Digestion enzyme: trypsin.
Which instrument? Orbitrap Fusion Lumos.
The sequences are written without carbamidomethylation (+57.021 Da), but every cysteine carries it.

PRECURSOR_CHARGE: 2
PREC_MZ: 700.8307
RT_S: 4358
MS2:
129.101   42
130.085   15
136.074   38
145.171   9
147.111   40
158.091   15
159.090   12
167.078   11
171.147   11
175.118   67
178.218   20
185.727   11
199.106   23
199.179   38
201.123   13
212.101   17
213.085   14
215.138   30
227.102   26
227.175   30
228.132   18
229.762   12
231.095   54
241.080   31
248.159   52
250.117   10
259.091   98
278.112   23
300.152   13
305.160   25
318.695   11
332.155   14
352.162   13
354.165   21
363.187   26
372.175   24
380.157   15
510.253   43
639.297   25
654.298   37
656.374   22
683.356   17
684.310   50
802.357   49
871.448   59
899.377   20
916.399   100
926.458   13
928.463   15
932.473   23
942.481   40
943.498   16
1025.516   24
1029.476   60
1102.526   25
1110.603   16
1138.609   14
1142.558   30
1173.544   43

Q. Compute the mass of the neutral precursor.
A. It comes to 1399.647 Da, via (m/z − 1.00728) × 2.

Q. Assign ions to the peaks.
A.
  147.111 y1+ +K
  248.159 y2+ +T
  363.187 y3+ +D
  510.253 y4+ +F
  639.297 y5+ +E
  802.357 y6+ +Y
  916.399 y7+ +N
  1029.476 y8+ +I
  1142.558 y9+ +I
  259.091 b2+ +EE
  372.175 b3+ +I
  129.101 y1-H2O+
  130.085 y1-NH3+
  899.377 y7-NH3+
  241.080 b2-H2O+
  354.165 b3-H2O+
  231.095 a2+
  199.179 int(II-CO)
  227.175 int(II)
  228.132 int(IN)
  250.117 int(NY-CO)
  278.112 int(NY)
  136.074 imm. Y

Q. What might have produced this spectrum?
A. EEIINYEFDTK
Conf.: 99%
Alternatives: none close

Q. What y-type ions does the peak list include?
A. y1, y2, y3, y4, y5, y6, y7, y8 and y9.